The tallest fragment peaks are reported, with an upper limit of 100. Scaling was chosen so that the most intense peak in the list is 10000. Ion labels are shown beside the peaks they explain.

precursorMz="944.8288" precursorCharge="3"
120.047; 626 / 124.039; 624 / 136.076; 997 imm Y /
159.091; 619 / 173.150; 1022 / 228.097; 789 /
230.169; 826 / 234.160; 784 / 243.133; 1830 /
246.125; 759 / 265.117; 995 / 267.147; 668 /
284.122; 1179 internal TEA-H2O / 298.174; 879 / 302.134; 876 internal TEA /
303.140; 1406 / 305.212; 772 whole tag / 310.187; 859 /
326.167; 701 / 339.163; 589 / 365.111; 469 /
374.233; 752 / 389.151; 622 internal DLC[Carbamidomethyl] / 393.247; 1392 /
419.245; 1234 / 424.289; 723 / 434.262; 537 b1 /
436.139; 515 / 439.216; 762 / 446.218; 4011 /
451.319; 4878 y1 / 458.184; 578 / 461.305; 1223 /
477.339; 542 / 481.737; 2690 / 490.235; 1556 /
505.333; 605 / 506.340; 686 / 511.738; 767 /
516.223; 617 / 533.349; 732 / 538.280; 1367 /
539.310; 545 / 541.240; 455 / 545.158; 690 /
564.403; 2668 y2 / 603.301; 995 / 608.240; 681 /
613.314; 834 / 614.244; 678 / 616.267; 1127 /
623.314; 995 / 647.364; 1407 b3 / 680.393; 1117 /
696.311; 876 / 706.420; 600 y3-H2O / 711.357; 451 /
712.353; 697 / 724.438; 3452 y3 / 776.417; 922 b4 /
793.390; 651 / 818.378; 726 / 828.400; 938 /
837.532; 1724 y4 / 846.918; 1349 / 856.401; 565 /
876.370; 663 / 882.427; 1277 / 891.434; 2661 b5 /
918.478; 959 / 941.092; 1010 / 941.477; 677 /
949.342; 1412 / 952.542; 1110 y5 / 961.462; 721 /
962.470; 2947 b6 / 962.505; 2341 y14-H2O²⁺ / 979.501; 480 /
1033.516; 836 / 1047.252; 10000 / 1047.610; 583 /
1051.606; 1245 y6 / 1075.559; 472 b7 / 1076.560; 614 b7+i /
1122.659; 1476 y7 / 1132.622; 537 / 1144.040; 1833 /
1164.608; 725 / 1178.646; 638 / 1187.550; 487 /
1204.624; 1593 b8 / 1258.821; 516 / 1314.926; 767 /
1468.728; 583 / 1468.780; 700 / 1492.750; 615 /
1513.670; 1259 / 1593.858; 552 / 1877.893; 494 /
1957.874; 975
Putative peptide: [TMTpro]-ENVEDAIELYTEAVDLC[Carbamidomethyl]LK[TMTpro]
Estimated confidence: confident
PTMs: a TMTpro tag on the N-terminus, carbamidomethylation on C17 and a TMTpro tag on K19
Calculated mass: 2831.4760 Da
Matched intensity: 31%
Bond coverage: 14 of 18
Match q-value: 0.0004
Protein: Calpain-7 (CAPN7, Q9Y6W3)
Measured neutral mass: 2831.465 Da
Order taken from the database: N2-V3, L9-E12

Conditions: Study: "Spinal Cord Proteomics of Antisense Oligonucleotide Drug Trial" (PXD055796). The sample comes from Homo sapiens. Recorded for this sample: run type: fraction series; material: spinal cord tissue; extract: high-pH reversed-phase peptide fraction; fraction: 62. Proteins were proteolysed with trypsin. Fragmentation by HCD; spectra measured on Orbitrap Astral.